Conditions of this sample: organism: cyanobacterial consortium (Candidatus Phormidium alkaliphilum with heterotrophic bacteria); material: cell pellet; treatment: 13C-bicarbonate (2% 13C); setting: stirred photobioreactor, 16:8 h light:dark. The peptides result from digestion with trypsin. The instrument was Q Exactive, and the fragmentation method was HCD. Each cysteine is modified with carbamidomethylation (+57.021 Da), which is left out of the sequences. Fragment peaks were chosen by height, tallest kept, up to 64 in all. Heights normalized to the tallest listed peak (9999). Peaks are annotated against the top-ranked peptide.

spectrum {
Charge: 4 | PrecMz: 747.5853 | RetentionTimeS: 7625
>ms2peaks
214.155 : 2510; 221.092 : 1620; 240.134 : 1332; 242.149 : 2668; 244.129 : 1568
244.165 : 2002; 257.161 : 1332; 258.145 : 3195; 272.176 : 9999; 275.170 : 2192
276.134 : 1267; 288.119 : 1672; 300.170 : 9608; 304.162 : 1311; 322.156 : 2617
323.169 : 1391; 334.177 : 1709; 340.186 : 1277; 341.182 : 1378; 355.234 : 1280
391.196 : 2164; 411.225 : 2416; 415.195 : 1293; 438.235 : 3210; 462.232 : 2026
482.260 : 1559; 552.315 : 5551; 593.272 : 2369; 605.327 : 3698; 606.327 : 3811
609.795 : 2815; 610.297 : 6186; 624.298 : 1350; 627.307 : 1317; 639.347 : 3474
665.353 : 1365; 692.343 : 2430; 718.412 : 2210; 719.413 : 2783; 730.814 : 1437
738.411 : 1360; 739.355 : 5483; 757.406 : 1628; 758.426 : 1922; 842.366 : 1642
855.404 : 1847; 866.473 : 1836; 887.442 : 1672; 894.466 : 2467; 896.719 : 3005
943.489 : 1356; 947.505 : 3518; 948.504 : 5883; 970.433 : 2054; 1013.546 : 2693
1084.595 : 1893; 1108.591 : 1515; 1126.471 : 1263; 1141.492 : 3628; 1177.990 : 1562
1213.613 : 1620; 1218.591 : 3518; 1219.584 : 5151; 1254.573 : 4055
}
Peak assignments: 275.17 is y2, 438.24 is y3, 665.35 is y5, 462.23 is y7++, 1177.99 is y20++, 842.37 is y22+++, 896.72 is y23+++, 300.17 is b2, 257.16 is y2-H2O, 258.15 is y2-NH3, 272.18 is a2, 242.15 is int. GIA, 334.18 is int. YGI, 391.20 is int. NLY
Best hit: IWYGIATSHDFESHDGM[+15.9949]TEENLYQK
Confidence in the match: 0.90
PTMs: oxidation on M17 | Error: +1.4 ppm | Matched intensity: 27% | Bond coverage: 7 of 24 | Order not fixed by the main ion series: I1-W2, G4-I5, A6-T18, N21-L22, Q24-K25